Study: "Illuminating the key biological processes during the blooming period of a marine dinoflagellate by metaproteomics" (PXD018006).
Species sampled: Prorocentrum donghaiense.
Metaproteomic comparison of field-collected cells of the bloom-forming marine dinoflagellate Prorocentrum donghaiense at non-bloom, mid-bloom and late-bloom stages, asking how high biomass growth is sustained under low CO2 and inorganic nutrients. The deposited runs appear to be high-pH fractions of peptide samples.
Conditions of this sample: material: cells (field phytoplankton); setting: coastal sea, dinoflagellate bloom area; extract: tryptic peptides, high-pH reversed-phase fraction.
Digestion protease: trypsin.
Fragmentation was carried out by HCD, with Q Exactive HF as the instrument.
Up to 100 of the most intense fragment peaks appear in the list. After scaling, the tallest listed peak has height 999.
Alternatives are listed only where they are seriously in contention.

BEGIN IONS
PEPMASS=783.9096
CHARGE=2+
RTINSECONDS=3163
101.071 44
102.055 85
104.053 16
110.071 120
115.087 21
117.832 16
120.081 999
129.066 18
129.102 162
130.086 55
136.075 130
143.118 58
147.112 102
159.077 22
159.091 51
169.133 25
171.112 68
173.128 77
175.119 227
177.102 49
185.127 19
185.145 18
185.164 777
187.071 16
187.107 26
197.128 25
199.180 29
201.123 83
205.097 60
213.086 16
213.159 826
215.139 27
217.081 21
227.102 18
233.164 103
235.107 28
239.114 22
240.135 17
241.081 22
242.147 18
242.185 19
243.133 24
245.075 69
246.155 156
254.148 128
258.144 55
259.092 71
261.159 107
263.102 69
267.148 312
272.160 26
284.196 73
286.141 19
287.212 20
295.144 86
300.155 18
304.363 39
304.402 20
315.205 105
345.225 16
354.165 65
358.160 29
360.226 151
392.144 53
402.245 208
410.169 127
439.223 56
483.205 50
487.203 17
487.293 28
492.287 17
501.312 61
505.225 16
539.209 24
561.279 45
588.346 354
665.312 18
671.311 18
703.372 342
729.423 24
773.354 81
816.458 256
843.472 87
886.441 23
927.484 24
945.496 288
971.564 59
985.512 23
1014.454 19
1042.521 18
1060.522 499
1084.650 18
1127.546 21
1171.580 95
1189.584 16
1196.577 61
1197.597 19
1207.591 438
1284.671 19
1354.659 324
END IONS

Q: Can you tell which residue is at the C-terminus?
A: Arginine, symbol R.

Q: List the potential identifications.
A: VLFFDELDSVGVAR
How sure: very strong, 99%

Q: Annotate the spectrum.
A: [(120.08, "immonium F"), (213.16, "b2"), (185.16, "a2"), (1060.52, "y10"), (1207.59, "y11"), (588.35, "y6"), (703.37, "y7"), (1354.66, "y12"), (267.15, "FF-28 internal"), (945.50, "y9"), (816.46, "y8"), (175.12, "y1"), (402.25, "y4"), (246.16, "y2"), (360.23, "b3"), (410.17, "FFD internal"), (261.16, "LF internal"), (233.16, "LF-28 internal"), (295.14, "FF internal"), (102.06, "immonium E"), (245.08, "DE internal"), (263.10, "FD internal"), (171.11, "VA internal"), (501.31, "y5"), (143.12, "VA-28 internal"), (392.14, "FDE internal"), (358.16, "DEL internal"), (235.11, "FD-28 internal"), (215.14, "EL-28 internal"), (187.11, "SV internal"), (539.21, "FFDE internal"), (927.48, "y9-18"), (243.13, "EL internal"), (217.08, "DE-28 internal"), (1042.52, "y10-18"), (1189.58, "y11-18"), (505.23, "FDEL internal"), (345.23, "y3")]